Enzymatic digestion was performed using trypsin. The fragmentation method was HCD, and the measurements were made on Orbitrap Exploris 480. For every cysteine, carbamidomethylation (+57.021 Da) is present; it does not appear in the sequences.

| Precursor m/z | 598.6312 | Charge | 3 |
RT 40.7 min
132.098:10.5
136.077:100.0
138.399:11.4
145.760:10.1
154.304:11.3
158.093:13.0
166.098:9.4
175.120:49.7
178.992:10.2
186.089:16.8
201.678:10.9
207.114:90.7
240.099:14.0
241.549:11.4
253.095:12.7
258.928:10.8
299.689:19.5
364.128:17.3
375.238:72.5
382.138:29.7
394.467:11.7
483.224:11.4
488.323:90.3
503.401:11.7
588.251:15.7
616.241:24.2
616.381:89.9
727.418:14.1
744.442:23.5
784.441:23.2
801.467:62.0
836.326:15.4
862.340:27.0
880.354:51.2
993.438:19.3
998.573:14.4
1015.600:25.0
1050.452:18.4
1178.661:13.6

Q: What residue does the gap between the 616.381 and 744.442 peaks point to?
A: Measured gap 128.061 versus residue mass 128.059: a match to glutamine (Q).

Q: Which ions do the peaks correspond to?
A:
136.077: imm. Y
207.114: a2
488.323: y4
616.381: y5
375.238: y3
801.467: y7
880.354: b7
175.120: y1
382.138: internal-EDH
862.340: b7-H2O
1015.600: y9
616.241: b5
744.442: y6
784.441: y7-NH3
299.689: y5-H2O^2
993.438: b8
1050.452: b9
364.128: internal-EDH-H2O
186.089: internal-GQ
998.573: y9-NH3
727.418: y6-NH3
1178.661: y10
158.093: y1-NH3
253.095: internal-DH

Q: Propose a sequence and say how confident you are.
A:
* AYEDHYTLGQQLSIR (confidence 0.99)

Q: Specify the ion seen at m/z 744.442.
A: m/z 744.442 = y6; the last 6 residues (QQLSIR), charge 1+.

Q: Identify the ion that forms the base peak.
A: m/z 136.077, ion imm. Y, the immonium ion of tyrosine.